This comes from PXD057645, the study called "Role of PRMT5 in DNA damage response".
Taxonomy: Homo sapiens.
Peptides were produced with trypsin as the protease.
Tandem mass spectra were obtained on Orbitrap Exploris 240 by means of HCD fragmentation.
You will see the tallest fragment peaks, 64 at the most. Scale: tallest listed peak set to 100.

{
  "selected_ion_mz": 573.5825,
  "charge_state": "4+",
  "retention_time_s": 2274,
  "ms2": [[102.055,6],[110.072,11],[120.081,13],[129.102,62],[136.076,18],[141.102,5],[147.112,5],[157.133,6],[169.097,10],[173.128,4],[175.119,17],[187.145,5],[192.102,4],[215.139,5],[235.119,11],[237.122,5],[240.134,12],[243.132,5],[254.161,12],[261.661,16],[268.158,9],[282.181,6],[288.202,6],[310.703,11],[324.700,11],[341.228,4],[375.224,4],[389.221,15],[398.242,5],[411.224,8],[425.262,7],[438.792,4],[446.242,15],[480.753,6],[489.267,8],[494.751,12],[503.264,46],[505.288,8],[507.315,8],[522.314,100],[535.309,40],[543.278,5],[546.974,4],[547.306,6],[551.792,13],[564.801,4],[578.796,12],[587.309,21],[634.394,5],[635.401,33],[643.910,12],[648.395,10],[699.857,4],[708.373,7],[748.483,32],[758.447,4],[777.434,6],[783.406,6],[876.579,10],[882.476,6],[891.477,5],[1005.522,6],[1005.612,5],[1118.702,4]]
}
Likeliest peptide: AIRGHLENNPALEKLLPHIR
ID confidence: almost certain, 99%
Calculated mass: 2290.3022 Da
Precursor mass error: -0.6 ppm
Share of listed intensity explained: 72%
Cleavages seen: 16 of 19
Species: Homo sapiens
Neutral mass: 2290.301 Da
Order not fixed by the main ion series: A1-R3, G4-H5
Peak assignments:
mz,ion
175.119,y1
288.202,y2
425.262,y3
522.314,y4
261.661,y4 2+
635.401,y5
748.483,y6
876.579,y7
438.792,y7 2+
1005.612,y8
1118.702,y9
341.228,b3
535.309,b5
268.158,b5 2+
648.395,b6
324.700,b6 2+
777.434,b7
389.221,b7 2+
891.477,b8
446.242,b8 2+
1005.522,b9
503.264,b9 2+
551.792,b10 2+
587.309,b11 2+
708.373,b13 2+
505.288,y4-NH3
494.751,b9-NH3 2+
543.278,b10-NH3 2+
578.796,b11-NH3 2+
699.857,b13-NH3 2+
157.133,a2
507.315,a5
141.102,int(PA-CO)
169.097,int(PA)
215.139,int(LE-CO)
235.119,int(PH)
243.132,int(LE)
282.181,int(PAL)
411.224,int(PALE)
102.055,imm. E
110.072,imm. H